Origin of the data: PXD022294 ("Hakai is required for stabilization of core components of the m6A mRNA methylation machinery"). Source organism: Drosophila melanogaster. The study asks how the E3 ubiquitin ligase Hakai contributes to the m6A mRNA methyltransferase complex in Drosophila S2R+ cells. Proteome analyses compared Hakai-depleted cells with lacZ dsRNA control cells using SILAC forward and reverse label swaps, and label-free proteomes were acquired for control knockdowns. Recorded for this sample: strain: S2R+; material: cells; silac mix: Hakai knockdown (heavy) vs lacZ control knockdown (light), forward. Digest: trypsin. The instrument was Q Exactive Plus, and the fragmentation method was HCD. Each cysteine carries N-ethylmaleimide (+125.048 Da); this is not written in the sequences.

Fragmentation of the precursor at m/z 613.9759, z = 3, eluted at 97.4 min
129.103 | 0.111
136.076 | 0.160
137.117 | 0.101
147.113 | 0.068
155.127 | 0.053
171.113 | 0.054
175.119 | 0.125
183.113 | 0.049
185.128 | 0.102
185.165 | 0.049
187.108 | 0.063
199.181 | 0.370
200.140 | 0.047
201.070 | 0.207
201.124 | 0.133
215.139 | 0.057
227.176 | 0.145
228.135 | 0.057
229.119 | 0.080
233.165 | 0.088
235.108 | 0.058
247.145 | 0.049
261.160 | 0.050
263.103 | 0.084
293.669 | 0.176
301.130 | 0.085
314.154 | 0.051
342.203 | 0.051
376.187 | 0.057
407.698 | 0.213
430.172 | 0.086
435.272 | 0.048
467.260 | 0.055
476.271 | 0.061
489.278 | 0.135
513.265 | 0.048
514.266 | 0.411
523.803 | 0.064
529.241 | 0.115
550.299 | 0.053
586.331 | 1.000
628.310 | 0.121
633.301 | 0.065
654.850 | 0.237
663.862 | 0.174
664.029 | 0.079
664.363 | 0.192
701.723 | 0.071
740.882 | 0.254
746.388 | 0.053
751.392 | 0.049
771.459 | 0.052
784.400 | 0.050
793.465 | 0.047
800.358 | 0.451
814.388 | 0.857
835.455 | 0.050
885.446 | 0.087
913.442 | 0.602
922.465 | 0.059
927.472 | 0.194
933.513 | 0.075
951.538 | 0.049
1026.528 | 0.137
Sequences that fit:
* YHEVVGDIICPSQVR [99%]
Modified residues: only the fixed ones
Molecular formula: C81H126N22O25S
Precursor error: +4.0 ppm
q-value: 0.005
Protein's organism: Drosophila melanogaster
Termini: one end was not made by the enzyme
Peak labels: imm Y at 136.076, y1 at 175.119, internal II-CO at 199.181, internal QV-CO at 200.140, internal EV-CO at 201.124, internal II at 227.176, internal QV at 228.135, internal EV at 229.119, y5(2+) at 293.669, b2 at 301.130, internal DII at 342.203, y6(2+) at 407.698, b3 at 430.172, y4 at 489.278, b4 at 529.241, y5 at 586.331, b5 at 628.310, b7 at 800.358, y6 at 814.388, a8 at 885.446, b8 at 913.442, y7 at 927.472, b9 at 1026.528